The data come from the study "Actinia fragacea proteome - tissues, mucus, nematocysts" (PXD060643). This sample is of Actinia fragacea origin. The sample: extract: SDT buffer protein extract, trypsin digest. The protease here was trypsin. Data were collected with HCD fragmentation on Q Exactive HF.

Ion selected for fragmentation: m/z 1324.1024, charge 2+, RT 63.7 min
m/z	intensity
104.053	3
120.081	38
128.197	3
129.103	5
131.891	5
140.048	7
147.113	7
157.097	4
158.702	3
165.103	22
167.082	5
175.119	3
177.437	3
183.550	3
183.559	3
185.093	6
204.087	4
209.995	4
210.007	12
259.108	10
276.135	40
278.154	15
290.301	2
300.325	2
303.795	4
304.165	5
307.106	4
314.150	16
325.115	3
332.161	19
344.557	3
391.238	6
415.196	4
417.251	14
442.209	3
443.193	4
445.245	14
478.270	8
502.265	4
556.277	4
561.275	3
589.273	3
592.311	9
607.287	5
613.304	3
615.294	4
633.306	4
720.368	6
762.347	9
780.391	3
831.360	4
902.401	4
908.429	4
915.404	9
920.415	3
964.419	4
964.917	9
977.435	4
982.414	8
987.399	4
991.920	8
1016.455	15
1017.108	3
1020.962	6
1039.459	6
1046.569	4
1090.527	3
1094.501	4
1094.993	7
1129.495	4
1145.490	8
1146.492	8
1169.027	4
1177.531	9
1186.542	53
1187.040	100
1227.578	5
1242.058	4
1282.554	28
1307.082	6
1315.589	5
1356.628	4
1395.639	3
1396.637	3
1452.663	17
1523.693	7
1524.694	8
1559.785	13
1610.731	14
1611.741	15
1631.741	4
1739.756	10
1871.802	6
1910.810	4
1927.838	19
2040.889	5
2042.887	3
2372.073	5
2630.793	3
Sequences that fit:
- FQPSFLGMESAGIHETC[Carbamidomethyl]YNSIMK: 99%
PTMs: carbamidomethylation on C17 | Intensity explained: 73% | Backbone bonds with an ion: 18 of 22 | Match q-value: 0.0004 | Source protein: Actin, cytoplasmic-like (LOC116301916, A0A6P8IJM9) | Residues: 263-285 | Specificity: one end was not made by the enzyme | Order taken from the database: F1-Q2, P3-S4, G7-M8, C17-Y18
Explained peaks: 147.113 [y1], 278.154 [y2], 391.238 [y3], 478.270 [y4], 592.311 [y5], 915.404 [y7], 1016.455 [y8], 1145.490 [y9], 1282.554 [y10], 1395.639 [y11], 1452.663 [y12], 1523.693 [y13], 762.347 [y13^2], 1610.731 [y14], 1739.756 [y15], 1927.838 [y17], 964.419 [y17^2], 1020.962 [y18^2], 1094.501 [y19^2], 2372.073 [y21], 1186.542 [y21^2], 276.135 [b2], 607.287 [b5], 720.368 [b6], 908.429 [b8], 1631.741 [b15], 129.103 [y1-H2O], 1910.810 [y17-NH3], 1129.495 [y20-NH3^2], 259.108 [b2-NH3], 442.209 [b4-H2O], 443.193 [b4-NH3], 589.273 [b5-H2O], 1177.531 [b11-H2O], 1242.058 [b22-H2O^2], 1315.589 [prec-NH3^2], 157.097 [PS-CO internal], 167.082 [PS-H2O internal], 185.093 [PS internal], 314.150 [PSF-H2O internal], 332.161 [PSF internal], 445.245 [PSFL internal], 502.265 [PSFLG internal], 633.306 [PSFLGM internal], 104.053 [imm M], 120.081 [imm F], 964.917 [y17^2 13C], 1146.492 [y9 13C], 1187.040 [y21^2 13C], 1396.637 [y11 13C], 1524.694 [y13 13C], 1611.741 [y14 13C]